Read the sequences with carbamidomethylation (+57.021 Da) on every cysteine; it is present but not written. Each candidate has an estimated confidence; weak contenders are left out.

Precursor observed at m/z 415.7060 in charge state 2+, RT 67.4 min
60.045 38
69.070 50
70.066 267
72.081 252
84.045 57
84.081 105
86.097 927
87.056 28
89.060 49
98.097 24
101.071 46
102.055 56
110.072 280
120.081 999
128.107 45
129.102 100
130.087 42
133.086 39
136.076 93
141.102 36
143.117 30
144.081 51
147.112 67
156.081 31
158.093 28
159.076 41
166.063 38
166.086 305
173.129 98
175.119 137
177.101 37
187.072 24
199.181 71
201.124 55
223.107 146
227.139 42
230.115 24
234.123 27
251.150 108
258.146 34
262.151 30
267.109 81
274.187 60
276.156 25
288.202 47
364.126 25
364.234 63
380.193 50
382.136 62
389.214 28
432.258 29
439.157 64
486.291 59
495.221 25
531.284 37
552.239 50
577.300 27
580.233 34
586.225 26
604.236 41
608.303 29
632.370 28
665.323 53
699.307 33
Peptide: no reliable match

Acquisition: The biological source of the sample is Mus musculus. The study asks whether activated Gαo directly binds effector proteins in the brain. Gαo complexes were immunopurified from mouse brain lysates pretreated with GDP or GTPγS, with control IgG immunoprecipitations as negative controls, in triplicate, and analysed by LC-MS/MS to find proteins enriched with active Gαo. Sample conditions: material: whole brain lysate immunoprecipitate; treatment: anti-Gαo IP, GDP; dose: 100 µM nucleotide; extract: gel plug in-gel tryptic digest. The enzyme used for digestion was trypsin. Run on Q Exactive Plus, fragmented with HCD.